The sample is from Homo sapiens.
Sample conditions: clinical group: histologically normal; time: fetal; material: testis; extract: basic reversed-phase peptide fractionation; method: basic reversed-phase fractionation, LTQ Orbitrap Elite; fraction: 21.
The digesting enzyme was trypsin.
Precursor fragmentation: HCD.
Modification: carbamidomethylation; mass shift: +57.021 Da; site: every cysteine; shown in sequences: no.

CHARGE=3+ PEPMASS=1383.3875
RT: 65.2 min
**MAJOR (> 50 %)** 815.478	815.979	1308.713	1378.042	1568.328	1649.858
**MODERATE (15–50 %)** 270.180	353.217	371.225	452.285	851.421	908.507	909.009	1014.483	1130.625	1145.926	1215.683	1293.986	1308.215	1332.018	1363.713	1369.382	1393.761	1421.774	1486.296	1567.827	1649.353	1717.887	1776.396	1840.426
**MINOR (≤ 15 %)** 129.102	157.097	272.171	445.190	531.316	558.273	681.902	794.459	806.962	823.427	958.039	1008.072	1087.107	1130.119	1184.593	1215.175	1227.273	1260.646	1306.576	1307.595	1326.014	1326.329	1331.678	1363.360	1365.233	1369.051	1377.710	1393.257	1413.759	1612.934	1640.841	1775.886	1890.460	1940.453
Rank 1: (carb)-ILTVEDHYYEGGIGEAVSSAVVGEPGITVTHLAVNRVPR, 90%
PTMs: carbamylation on the N-terminus | Calculated monoisotopic mass: 4147.1338 Da | Species: Homo sapiens | Measured neutral mass: 4147.141 Da | Order taken from the database: V4-D6, G12-I13, G14-E15, A16-V17, S18-V21, G23-E24, P25-I27, T28-T30, H31-V37, P38-R39
Annotation: 129.102 a1; 157.097 b1; 270.180 b2; 272.171 y2; 353.217 b3-H2O; 371.225 b3; 445.190 int TVED; 452.285 b4-H2O; 531.316 y9++; 681.902 y12++; 794.459 y7-NH3; 806.962 y15-NH3++; 815.478 y15++; 815.979 y15++ 13C; 823.427 a7; 851.421 b7; 908.507 y17++; 909.009 y17++ 13C; 958.039 y18++; 1014.483 b8; 1130.119 y22++; 1130.625 y22++ 13C; 1215.175 y24++; 1215.683 y24++ 13C; 1306.576 b10; 1308.215 y26++; 1308.713 y26++ 13C; 1377.710 precursor-NH3+++; 1393.257 y28++; 1393.761 y28++ 13C; 1421.774 y29++; 1486.296 y30++; 1567.827 y31++; 1568.328 y31++ 13C; 1612.934 y15-NH3; 1640.841 y32-NH3++; 1649.353 y32++; 1649.858 y32++ 13C; 1717.887 y33++